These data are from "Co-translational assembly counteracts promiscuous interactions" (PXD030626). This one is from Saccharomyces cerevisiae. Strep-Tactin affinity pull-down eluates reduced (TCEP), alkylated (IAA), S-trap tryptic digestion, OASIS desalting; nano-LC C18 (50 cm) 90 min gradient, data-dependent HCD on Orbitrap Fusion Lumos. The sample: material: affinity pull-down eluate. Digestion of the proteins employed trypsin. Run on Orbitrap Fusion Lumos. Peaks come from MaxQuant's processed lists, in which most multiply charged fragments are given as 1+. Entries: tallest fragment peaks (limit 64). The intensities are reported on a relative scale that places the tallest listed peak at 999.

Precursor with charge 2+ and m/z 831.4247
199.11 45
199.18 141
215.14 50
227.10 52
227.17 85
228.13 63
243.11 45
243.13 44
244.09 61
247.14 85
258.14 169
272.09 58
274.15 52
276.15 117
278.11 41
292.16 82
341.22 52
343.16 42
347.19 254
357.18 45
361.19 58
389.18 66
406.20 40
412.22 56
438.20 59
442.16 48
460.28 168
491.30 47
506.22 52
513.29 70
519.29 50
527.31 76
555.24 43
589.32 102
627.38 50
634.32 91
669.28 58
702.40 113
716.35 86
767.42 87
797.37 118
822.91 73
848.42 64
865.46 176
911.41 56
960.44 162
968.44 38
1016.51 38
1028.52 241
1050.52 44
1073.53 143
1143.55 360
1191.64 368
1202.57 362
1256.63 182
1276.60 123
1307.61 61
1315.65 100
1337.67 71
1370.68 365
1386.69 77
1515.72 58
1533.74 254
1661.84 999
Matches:
* KYNLDYYLEIAEK, probability 0.99
Precursor error: +0.0 ppm | Bond coverage: 12 of 12 | From protein: Pyruvate carboxylase 1 (PYC1, P11154) | Taxon: Saccharomyces cerevisiae | Neutral mass: 1660.835 Da | Stretches of unproven order: none
Ion assignments:
199.11 45 unassigned
199.18 141 unassigned
215.14 50 internal LE-CO
227.10 52 unassigned
227.17 85 unassigned
228.13 63 internal NL
243.11 45 unassigned
243.13 44 internal LE
244.09 61 unassigned
247.14 85 unassigned
258.14 169 y(2)-H2O
272.09 58 unassigned
274.15 52 b(2)-H2O
276.15 117 y(2)
278.11 41 internal YN
292.16 82 b(2)
341.22 52 unassigned
343.16 42 internal NLD
347.19 254 y(3)
357.18 45 unassigned
361.19 58 unassigned
389.18 66 b(3)-NH3
406.20 40 unassigned
412.22 56 unassigned
438.20 59 unassigned
442.16 48 internal DYY
460.28 168 y(4)
491.30 47 a(4)
506.22 52 internal YNLD
513.29 70 unassigned
519.29 50 b(4)
527.31 76 unassigned
555.24 43 internal LDYY
589.32 102 y(5)
627.38 50 unassigned
634.32 91 b(5)
669.28 58 unassigned
702.40 113 y(6)
716.35 86 unassigned
767.42 87 unassigned
797.37 118 b(6)
822.91 73 parent-NH3(2+)
848.42 64 unassigned
865.46 176 y(7)
911.41 56 unassigned
960.44 162 b(7)
968.44 38 unassigned
1016.51 38 unassigned
1028.52 241 y(8)
1050.52 44 unassigned
1073.53 143 b(8)
1143.55 360 y(9)
1191.64 368 unassigned
1202.57 362 b(9)
1256.63 182 y(10)
1276.60 123 unassigned
1307.61 61 unassigned
1315.65 100 b(10)
1337.67 71 unassigned
1370.68 365 y(11)
1386.69 77 b(11)
1515.72 58 b(12)
1533.74 254 y(12)
1661.84 999 parent